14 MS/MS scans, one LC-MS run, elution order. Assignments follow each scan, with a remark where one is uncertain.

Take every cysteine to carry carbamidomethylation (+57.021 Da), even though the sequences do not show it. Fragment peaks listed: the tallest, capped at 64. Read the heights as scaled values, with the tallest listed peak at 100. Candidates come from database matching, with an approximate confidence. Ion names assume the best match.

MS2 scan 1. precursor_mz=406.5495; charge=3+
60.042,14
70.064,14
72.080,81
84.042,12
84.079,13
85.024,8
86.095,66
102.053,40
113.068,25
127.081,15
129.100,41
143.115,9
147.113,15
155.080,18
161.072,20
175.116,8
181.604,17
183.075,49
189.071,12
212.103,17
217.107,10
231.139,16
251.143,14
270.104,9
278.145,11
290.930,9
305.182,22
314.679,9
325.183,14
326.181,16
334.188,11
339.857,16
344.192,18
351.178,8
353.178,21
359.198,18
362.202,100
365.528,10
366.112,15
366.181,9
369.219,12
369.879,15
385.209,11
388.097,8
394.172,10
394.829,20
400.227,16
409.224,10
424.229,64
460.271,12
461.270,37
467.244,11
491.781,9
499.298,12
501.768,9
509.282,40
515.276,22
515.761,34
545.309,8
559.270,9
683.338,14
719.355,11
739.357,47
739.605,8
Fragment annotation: 147.113: y1, 305.182: y3, 362.202: y4, 181.604: y4++, 461.270: y5, 231.139: y5++, 719.355: y7, 424.229: y8++, 509.282: y10++, 339.857: y10+++, 344.192: y4-H2O, 351.178: y7-H2O++, 183.075: b2-H2O, 353.178: b4-H2O, 739.357: b7-H2O, 102.053: a1, 72.080: imm V, 86.095: imm L/I
Top hit: EAGLKEEVGSAK, almost certain, 99%
Chemical formula: C51H88N14O20
Precursor neutral mass: 1216.627 Da

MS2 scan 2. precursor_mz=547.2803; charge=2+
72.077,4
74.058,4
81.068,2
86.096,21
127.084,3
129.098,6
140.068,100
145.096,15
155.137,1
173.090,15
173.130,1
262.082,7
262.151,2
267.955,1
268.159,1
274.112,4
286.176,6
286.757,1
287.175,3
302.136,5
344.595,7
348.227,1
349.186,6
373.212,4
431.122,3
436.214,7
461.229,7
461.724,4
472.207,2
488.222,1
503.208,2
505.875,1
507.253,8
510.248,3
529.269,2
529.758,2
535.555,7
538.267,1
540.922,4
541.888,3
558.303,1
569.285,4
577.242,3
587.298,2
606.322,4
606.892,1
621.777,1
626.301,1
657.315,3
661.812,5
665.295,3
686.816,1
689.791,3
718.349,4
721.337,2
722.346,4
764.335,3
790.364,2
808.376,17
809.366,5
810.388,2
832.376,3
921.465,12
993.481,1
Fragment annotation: 262.151: y2, 349.186: y3, 436.214: y4, 507.253: y5, 606.322: y6, 721.337: y7, 808.376: y8, 921.465: y9, 461.229: y9++, 173.090: b2, 286.176: b3, 373.212: b4, 587.298: b6, 790.364: y8-H2O, 569.285: b6-H2O, 145.096: a2, 538.267: p-H2O++, 302.136: int SDV, 86.096: imm L/I
Top hit: TALSDVASSSR, almost certain, 99%
Chemical formula: C43H76N14O19
Precursor neutral mass: 1092.546 Da

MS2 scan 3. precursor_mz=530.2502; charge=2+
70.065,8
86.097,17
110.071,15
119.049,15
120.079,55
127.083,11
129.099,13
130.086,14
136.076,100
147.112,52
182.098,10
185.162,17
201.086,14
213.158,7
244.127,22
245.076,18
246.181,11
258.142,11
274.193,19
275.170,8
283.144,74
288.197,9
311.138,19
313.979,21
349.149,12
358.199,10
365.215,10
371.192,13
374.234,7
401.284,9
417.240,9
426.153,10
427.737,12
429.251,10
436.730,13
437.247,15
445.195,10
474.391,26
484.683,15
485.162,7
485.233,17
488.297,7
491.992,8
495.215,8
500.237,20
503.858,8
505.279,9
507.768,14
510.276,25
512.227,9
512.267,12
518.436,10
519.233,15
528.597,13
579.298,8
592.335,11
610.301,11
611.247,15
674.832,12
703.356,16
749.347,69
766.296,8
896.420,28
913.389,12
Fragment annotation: 147.112: y1, 275.170: y2, 374.234: y3, 505.279: y4, 749.347: y6, 896.420: y7, 311.138: b2, 130.086: y1-NH3, 258.142: y2-NH3, 283.144: a2, 245.076: int DE, 120.079: imm F, 136.076: imm Y
Top hit: YFDEMVQK, highly likely, 90%
Chemical formula: C48H70N10O15S
Precursor neutral mass: 1058.486 Da

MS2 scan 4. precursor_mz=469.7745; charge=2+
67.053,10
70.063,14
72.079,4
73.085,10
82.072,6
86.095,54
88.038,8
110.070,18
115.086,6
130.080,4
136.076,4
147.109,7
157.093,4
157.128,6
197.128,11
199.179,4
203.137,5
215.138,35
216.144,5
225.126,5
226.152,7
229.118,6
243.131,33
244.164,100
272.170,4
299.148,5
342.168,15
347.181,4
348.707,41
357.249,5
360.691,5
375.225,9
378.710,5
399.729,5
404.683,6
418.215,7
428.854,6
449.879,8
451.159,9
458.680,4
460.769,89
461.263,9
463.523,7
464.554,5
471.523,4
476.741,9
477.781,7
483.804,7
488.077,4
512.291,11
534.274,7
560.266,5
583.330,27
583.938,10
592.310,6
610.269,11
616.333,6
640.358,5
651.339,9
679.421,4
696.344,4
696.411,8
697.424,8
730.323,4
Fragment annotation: 512.291: y4, 583.330: y5, 696.411: y6, 348.707: y6++, 243.131: b2, 225.126: b2-H2O, 215.138: a2, 460.769: p-H2O++, 461.263: p-NH3++, 86.095: imm L/I, 110.070: imm H
Top hit: IEIASIHR, highly likely, 85%
Chemical formula: C41H71N13O12
Precursor neutral mass: 937.534 Da

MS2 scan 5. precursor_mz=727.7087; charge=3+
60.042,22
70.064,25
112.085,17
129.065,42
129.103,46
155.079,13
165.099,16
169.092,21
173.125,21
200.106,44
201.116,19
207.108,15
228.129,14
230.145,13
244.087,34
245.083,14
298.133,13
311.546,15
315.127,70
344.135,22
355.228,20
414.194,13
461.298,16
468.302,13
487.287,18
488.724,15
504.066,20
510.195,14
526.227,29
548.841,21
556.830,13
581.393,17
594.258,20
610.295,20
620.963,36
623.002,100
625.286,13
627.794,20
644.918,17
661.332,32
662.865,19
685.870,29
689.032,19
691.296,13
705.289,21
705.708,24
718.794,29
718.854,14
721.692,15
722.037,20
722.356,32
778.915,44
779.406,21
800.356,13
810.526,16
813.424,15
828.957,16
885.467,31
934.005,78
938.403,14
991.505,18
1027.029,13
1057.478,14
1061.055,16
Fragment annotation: 810.526: y8, 548.841: y11++, 778.915: y15++, 885.467: y17++, 934.005: y18++, 991.505: y19++, 1027.029: y20++, 129.065: b2, 200.106: b3, 315.127: b4, 526.227: b6, 625.286: b7, 461.298: y9-NH3++, 721.692: p-H2O+++, 722.037: p-NH3+++, 70.064: imm P, 112.085: imm R-NH3
Top hit: AGADPNVTDEDGTKPILVAAAR, highly likely, 90%
Chemical formula: C92H153N27O34
Precursor neutral mass: 2180.104 Da

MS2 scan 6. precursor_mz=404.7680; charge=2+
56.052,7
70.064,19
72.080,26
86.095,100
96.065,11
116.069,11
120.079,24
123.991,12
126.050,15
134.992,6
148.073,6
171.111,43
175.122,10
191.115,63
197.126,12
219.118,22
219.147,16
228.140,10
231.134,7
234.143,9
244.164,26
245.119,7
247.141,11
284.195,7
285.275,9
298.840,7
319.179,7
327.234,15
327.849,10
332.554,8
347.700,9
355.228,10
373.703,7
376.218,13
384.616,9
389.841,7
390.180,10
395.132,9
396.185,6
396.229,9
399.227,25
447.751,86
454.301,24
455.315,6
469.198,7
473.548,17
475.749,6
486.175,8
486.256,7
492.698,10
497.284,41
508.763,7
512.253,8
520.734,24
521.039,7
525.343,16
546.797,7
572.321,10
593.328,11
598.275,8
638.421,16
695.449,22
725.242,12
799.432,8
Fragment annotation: 244.164: y2, 454.301: y4, 525.343: y5, 638.421: y6, 695.449: y7, 171.111: b2, 284.195: b3, 355.228: b4, 327.234: a4, 70.064: imm P, 86.095: imm L/I
Top hit: LGLAPLPK, highly likely, 90%
Chemical formula: C39H69N9O9
Precursor neutral mass: 807.521 Da

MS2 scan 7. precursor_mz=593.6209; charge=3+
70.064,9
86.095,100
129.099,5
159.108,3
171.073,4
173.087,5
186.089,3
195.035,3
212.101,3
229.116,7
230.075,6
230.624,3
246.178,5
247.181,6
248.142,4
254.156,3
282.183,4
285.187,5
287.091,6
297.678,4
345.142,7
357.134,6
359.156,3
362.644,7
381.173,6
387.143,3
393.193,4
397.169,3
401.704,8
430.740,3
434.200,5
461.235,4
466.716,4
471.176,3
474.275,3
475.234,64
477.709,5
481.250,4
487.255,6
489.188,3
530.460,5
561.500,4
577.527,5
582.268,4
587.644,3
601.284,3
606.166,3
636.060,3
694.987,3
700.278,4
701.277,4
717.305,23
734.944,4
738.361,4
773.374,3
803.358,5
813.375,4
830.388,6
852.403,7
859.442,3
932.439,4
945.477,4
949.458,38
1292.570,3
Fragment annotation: 246.178: y2, 738.361: y6, 852.403: y7, 949.458: y8, 475.234: y8++, 229.116: b2, 717.305: b7, 830.388: b8, 932.439: y8-NH3, 466.716: y8-NH3++, 700.278: b7-NH3, 813.375: b8-NH3, 212.101: int PN, 230.075: int ND, 70.064: imm P, 86.095: imm L/I
Top hit: LDSTANDIPNDTFEVK, highly likely, 90%
Chemical formula: C76H119N19O30
Precursor neutral mass: 1777.841 Da

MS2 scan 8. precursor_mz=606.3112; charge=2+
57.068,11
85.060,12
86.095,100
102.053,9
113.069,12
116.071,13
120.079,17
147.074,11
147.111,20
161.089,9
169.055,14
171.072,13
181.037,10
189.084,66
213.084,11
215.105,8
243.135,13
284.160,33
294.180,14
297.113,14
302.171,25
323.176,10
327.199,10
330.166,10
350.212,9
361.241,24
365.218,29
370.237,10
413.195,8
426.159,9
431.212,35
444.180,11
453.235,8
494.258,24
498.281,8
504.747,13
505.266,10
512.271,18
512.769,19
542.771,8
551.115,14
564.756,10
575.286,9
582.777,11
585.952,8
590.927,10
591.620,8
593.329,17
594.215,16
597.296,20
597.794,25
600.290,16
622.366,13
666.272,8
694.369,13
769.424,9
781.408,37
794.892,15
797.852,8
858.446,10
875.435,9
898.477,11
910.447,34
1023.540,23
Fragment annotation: 147.111: y1, 294.180: y2, 365.218: y3, 494.258: y4, 593.329: y5, 694.369: y6, 781.408: y7, 910.447: y8, 1023.540: y9, 512.271: y9++, 189.084: b2, 302.171: b3, 431.212: b4, 284.160: b3-H2O, 161.089: a2, 597.296: p-H2O++, 597.794: p-NH3++, 243.135: int LE, 330.166: int SLE, 86.095: imm L/I, 102.053: imm E, 120.079: imm F, 512.769: y9++ 13C
Top hit: TSLESTVEAFK, almost certain, 99%
Chemical formula: C53H86N12O20
Precursor neutral mass: 1210.608 Da

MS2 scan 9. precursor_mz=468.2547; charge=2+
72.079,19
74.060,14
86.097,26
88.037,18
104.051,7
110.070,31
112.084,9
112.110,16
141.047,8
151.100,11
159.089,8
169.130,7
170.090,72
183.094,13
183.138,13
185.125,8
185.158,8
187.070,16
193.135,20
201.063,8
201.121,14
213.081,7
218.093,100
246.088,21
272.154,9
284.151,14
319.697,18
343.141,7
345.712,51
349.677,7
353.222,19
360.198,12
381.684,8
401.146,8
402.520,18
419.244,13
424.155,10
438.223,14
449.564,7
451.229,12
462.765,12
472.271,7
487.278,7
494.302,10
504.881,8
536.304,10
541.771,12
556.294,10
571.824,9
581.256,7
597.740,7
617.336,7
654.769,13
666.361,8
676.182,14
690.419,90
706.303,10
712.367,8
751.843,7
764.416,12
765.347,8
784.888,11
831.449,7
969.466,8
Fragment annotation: 494.302: y4, 690.419: y6, 345.712: y6++, 246.088: b2, 343.141: b3, 218.093: a2, 72.079: imm V, 86.097: imm L/I, 104.051: imm M
Top hit: NMPVSLFK, about even, 60%
Precursor neutral mass: 934.495 Da

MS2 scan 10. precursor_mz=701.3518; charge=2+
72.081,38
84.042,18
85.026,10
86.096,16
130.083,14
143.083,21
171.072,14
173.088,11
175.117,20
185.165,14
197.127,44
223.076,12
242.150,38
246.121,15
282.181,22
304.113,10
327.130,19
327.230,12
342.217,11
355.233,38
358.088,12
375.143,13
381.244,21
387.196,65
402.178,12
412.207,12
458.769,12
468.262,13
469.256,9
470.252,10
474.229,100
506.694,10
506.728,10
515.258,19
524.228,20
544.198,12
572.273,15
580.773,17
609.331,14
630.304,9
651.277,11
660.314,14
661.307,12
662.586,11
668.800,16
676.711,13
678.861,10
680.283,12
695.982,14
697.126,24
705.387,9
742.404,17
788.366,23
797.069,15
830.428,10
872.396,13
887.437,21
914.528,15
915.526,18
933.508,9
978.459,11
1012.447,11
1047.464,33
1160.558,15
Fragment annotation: 175.117: y1, 387.196: y3, 474.229: y4, 660.314: y5, 788.366: y6, 887.437: y7, 1047.464: y8, 524.228: y8++, 1160.558: y9, 580.773: y9++, 630.304: y10++, 143.083: b2, 242.150: b3, 355.233: b4, 515.258: b5, 742.404: b7, 572.273: y9-NH3++, 402.178: int QWS, 72.081: imm V, 86.096: imm L/I
Top hit: AAVLCVQWSPDR, almost certain, 99%
Chemical formula: C61H96N18O18S
Precursor neutral mass: 1400.689 Da

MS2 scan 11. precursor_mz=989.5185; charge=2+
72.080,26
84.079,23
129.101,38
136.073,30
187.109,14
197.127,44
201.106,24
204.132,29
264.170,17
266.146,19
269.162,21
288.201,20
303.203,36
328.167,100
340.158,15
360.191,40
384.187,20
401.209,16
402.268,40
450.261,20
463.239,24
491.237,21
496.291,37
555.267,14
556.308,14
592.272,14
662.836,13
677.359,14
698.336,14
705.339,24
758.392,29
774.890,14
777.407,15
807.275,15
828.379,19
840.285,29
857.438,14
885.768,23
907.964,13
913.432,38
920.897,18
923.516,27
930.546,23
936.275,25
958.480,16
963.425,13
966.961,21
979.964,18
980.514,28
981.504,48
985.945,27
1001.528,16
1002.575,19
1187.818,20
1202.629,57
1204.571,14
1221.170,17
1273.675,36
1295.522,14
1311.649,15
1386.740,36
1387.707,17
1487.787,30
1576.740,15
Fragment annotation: 204.132: y2, 303.203: y3, 402.268: y4, 1202.629: y13, 1273.675: y14, 1386.740: y15, 1487.787: y16, 328.167: b3, 491.237: b4, 592.272: b5, 1204.571: b12, 1576.740: b16, 129.101: y1-H2O, 187.109: y2-NH3, 758.392: b7-H2O, 201.106: a2, 980.514: p-H2O++, 360.191: int PVY, 72.080: imm V, 84.079: imm K-NH3, 136.073: imm Y
Top hit: MPVYTIASNAGVEGSVVVGK, highly likely, 90%
Chemical formula: C87H144N22O28S
Precursor neutral mass: 1977.022 Da

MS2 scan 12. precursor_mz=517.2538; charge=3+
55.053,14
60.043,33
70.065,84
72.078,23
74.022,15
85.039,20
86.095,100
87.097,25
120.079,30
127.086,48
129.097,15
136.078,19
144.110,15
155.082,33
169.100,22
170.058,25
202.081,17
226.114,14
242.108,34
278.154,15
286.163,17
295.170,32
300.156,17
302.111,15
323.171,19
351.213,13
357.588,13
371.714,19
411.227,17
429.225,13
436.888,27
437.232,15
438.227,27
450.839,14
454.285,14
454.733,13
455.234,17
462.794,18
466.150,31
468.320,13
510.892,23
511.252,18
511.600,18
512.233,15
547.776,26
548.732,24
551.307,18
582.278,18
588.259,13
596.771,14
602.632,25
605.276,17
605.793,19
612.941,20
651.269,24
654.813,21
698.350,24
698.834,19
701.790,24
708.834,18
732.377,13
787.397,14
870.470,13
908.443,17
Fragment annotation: 454.733: y8++, 654.813: y11++, 698.350: y12++, 155.082: b2, 596.771: y10-NH3++, 323.171: b4-H2O, 127.086: a2, 511.252: p-H2O+++, 70.065: imm P, 72.078: imm V, 120.079: imm F
Top hit: GPSVWDTFAHTFGK, about even, 60%
Precursor neutral mass: 1548.740 Da

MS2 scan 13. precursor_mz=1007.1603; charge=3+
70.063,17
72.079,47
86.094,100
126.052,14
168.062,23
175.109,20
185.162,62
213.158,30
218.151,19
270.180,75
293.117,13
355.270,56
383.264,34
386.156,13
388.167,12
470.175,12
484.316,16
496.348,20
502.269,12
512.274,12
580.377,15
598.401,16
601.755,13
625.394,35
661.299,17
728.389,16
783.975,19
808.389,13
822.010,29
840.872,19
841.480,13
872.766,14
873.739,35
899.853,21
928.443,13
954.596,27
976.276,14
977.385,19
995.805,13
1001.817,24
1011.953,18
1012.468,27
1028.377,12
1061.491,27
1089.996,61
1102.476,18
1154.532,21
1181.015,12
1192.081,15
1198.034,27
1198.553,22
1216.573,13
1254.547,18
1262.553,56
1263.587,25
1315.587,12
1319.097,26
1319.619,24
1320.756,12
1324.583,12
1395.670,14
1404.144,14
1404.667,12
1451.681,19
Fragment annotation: 1102.476: y9, 808.389: y14++, 1011.953: y17++, 1061.491: y18++, 1089.996: y19++, 1154.532: y20++, 1198.034: y21++, 1262.553: y22++, 1319.097: y23++, 1404.144: y25++, 213.158: b2, 270.180: b3, 383.264: b4, 496.348: b5, 625.394: b6, 841.480: b8, 1404.667: b13, 1198.553: y10-NH3, 1451.681: y26-H2O++, 185.162: a2, 355.270: a4, 72.079: imm V, 86.094: imm L/I
Top hit: VIGILESEGVDYESVDVLDDEHNFGLR, highly likely, 90%
Chemical formula: C132H203N33O48
Precursor neutral mass: 3018.459 Da

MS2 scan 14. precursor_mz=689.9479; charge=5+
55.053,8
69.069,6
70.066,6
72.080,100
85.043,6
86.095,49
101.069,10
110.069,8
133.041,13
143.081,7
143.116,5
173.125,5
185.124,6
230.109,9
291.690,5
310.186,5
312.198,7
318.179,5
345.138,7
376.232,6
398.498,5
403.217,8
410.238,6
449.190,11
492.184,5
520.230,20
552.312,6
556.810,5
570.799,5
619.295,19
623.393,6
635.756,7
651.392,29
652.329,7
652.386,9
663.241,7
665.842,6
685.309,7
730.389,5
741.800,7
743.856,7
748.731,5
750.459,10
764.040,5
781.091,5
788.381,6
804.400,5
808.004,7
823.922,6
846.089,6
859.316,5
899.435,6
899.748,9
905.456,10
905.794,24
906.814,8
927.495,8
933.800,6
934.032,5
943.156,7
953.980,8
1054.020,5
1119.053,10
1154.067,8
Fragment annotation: 449.190: y3, 520.230: y4, 619.295: y5, 804.400: y13++, 953.980: y15++, 1154.067: y19++, 846.089: y21+++, 899.435: y22+++, 651.392: b7, 750.459: b8, 1054.020: b19++, 905.456: b24+++, 943.156: b25+++, 410.238: int PGGVV, 70.066: imm P, 72.080: imm V, 86.095: imm L/I, 110.069: imm H, 133.041: imm C(cam), 905.794: b24+++ 13C
Top hit: ALRPGGVVCTQAESIWLHMHIIEDIVANCR, highly likely, 90%
Chemical formula: C149H241N45O43S3
Precursor neutral mass: 3444.703 Da

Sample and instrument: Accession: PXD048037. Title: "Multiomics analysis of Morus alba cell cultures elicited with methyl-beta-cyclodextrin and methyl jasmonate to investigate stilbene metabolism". Sample source (organism): Morus alba. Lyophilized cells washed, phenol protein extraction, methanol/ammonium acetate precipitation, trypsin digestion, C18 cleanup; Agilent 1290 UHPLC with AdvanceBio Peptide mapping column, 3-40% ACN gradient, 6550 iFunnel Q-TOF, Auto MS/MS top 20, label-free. Sample details: material: suspension culture cells; extract: total protein, phenol extraction, tryptic digest. Digest: trypsin. The instrument was 6550 iFunnel Q-TOF LC/MS, and the fragmentation method was CID.